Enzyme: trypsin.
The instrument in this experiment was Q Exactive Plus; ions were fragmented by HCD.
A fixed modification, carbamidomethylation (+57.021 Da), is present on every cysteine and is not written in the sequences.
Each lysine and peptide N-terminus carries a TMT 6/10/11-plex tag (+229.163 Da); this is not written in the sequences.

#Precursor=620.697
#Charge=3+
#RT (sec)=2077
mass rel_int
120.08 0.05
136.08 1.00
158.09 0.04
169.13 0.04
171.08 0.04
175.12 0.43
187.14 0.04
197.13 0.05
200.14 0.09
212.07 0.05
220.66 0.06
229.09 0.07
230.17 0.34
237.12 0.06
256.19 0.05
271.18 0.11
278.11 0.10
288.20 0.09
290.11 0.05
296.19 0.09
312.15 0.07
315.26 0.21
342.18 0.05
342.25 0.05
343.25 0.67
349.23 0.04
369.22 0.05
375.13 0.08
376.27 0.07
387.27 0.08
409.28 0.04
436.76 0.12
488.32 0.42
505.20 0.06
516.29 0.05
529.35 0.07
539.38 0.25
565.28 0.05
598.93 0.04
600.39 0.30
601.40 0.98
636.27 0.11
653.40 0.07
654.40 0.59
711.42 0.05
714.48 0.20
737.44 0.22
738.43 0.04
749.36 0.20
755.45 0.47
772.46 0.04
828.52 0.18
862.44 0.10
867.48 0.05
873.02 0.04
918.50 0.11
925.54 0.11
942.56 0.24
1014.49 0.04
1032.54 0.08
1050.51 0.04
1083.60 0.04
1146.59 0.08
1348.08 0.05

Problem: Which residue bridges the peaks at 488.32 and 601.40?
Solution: The step is 113.08; leucine or isoleucine (L/I) has residue mass 113.08 and matches it.

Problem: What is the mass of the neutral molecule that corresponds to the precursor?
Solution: Neutral mass = 3 × (m/z − 1.00728) = 1859.069 Da.

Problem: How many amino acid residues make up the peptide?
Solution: The peptide has 14 residues.

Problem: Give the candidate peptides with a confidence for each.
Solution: IPVDTYNNILTVLR, 99%

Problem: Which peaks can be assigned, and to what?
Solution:
136.08 → imm. Y
158.09 → y1-NH3
169.13 → internal-PV-CO
175.12 → y1
197.13 → internal-PV
229.09 → internal-NN
230.17 → whole tag
271.18 → y2-NH3
278.11 → internal-YN
288.20 → y2
312.15 → internal-PVD
315.26 → a1
342.18 → internal-NNI
343.25 → b1
349.23 → y6-NH3(2+)
387.27 → y3
488.32 → y4
539.38 → b3
601.40 → y5
654.40 → b4
714.48 → y6
737.44 → b5-H2O
755.45 → b5
828.52 → y7
918.50 → b6
925.54 → y8-NH3
942.56 → y8
1032.54 → b7
1146.59 → b8

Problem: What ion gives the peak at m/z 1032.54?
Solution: The annotation at m/z 1032.54 is b7, which stands for the first 7 residues (IPVDTYN), charge 1+.

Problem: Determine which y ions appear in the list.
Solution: y1, y2, y3, y4, y5, y6, y7 and y8.

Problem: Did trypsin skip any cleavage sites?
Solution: Missed cleavages: none.